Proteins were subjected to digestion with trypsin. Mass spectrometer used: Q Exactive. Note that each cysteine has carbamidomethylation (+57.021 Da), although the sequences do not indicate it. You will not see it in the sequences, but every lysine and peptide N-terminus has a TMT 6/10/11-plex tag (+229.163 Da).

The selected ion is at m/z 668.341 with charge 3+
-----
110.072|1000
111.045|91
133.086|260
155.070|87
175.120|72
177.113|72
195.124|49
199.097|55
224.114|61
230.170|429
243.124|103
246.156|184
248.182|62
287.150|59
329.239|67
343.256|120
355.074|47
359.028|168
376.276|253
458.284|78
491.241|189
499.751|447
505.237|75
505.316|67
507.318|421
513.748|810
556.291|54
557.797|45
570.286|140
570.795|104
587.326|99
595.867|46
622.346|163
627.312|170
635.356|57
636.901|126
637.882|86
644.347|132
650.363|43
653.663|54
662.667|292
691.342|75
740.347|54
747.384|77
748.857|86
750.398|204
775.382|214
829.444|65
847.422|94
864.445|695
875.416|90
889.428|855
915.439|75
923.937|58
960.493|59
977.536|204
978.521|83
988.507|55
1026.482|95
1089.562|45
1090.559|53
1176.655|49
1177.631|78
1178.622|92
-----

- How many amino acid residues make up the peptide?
  13 residues.

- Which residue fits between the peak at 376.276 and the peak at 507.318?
  Gap of 131.042 observed, consistent with residue mass 131.040 for methionine (M).

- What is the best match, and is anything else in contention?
  VEEGMNHINQDMK [confident]

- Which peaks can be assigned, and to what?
  - imm(H), 110.07
- cleaved tag, 230.17
- b1, 329.24
- y1, 376.28
- b2, 458.28
- b7-NH3^2, 505.24
- y2, 507.32
- b7^2, 513.75
- y7^2, 557.80
- b8^2, 570.29
- b3, 587.33
- y3, 622.35
- b9^2, 627.31
- b4, 644.35
- p-NH3^3, 662.67
- b10^2, 691.34
- b11-NH3^2, 740.35
- b11^2, 748.86
- y4, 750.40
- b5, 775.38
- y5-NH3, 847.42
- y5, 864.45
- b6, 889.43
- y6-NH3, 960.49
- y6, 977.54
- b7, 1026.48

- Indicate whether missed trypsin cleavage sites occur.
  There are none.